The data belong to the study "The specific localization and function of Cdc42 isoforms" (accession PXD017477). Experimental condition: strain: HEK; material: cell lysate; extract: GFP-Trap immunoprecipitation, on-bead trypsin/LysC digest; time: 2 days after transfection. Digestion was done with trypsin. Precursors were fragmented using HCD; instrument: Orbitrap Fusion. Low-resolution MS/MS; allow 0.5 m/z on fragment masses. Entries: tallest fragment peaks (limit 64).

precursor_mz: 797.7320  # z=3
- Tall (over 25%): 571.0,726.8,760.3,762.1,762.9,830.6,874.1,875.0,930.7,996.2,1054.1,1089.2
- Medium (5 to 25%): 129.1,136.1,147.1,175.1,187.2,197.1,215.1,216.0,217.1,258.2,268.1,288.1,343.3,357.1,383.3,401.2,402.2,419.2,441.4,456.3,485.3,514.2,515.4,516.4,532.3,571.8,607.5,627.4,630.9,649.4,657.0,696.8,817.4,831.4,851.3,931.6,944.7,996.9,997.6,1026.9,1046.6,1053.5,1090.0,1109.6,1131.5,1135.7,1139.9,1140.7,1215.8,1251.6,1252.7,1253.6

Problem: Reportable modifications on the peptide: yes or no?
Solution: No.

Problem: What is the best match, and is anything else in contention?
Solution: LTADMISHPLGDFRHTMHVGR
Chance of being right: 0.99
Alternatives: none

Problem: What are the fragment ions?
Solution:
  175.1 y1
  571.0 y9++
  657.0 y11++
  762.1 y13++
  830.6 y14++
  874.1 y15++
  930.7 y16++
  996.2 y17++
  1053.5 y18++
  1089.2 y19++
  726.8 y19+++
  1139.9 y20++
  760.3 y20+++
  215.1 b2
  401.2 b4
  532.3 b5
  1251.6 b12
  197.1 b2-H2O
  268.1 b3-H2O
  383.3 b4-H2O
  514.2 b5-H2O
  627.4 b6-H2O
  851.3 b8-H2O
  187.2 a2
  258.2 a3
  402.2 b4 isotope
  1252.7 b12 isotope

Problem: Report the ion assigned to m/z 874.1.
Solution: m/z 874.1 is labelled y15++, which refers to the last 15 residues (SHPLGDFRHTMHVGR), charge 2+.

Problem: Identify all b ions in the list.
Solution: b2, b4, b5 and b12.

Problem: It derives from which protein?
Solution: Cdc42 effector protein 1 (CDC42EP1, Q00587), residues 33 to 53.

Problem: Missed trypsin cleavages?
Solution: Cleavage did not occur after R14; the total is 1.